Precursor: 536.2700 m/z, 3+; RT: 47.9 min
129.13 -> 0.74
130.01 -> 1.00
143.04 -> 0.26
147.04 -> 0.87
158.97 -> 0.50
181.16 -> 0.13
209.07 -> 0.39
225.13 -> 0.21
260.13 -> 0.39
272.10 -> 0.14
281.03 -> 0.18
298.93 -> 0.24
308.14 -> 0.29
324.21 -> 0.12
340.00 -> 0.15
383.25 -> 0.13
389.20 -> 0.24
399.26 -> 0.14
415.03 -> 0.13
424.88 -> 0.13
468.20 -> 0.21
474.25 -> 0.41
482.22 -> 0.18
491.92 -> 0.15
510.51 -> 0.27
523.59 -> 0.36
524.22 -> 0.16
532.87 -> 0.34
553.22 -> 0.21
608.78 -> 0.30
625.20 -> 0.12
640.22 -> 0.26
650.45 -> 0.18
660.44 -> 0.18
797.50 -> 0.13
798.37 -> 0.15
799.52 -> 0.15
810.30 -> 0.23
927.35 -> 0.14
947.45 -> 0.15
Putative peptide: VAHSDDGQHWTILK
Estimated probability: 99%
PTMs: none
Formula: C71H107N21O22
Calculated monoisotopic mass: 1605.7900 Da
Cleavages seen: 7 of 13
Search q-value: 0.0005
Protein's organism: Danio rerio
Observed mass: 1605.788 Da
Residues the ladder does not order: V1-H3, S4-D6, G7-Q8, T11-I12
Fragment assignments:
y(1)	147.04
y(2)	260.13
y(4)	474.25
y(5)	660.44
y(6)	797.50
y(8) 2+	491.92
y(11) 2+	650.45
b(3)	308.14
b(6)	625.20
b(8)	810.30
b(9)	947.45
y(1)-H2O	129.13
y(1)-NH3	130.01
b(11)-H2O 2+	608.78
a(2)	143.04
a(5)	482.22
immonium W	158.97

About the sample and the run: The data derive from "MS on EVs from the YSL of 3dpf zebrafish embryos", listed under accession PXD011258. The sample was sourced from Danio rerio. The proteins had been digested by trypsin. Which instrument and fragmentation? LTQ Orbitrap and HCD. Low-resolution MS/MS; allow 0.5 m/z on fragment masses.